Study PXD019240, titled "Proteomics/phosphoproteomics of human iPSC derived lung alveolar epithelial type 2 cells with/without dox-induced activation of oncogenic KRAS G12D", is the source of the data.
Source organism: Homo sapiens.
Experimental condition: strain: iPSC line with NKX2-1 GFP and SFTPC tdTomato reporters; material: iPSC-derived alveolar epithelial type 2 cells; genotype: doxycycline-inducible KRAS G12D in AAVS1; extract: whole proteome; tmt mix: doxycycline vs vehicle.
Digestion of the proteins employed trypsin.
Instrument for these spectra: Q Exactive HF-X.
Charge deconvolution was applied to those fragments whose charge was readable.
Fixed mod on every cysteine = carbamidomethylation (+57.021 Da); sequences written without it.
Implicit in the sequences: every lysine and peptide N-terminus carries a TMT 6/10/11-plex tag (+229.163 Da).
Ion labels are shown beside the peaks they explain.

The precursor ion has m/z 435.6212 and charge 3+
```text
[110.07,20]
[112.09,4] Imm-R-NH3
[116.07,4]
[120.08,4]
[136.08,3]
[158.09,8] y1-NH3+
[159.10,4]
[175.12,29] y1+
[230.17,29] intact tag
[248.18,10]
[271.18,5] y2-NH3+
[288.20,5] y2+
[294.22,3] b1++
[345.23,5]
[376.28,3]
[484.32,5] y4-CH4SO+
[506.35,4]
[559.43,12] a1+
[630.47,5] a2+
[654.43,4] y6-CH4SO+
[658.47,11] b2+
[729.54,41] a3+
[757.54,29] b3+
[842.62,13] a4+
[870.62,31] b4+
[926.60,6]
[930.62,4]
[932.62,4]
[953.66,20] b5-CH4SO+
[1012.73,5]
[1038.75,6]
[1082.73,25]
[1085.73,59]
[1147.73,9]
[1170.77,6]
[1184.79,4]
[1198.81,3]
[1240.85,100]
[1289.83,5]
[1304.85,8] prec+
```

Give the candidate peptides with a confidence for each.
KAVLM[+15.9949]IR (confidence 0.99)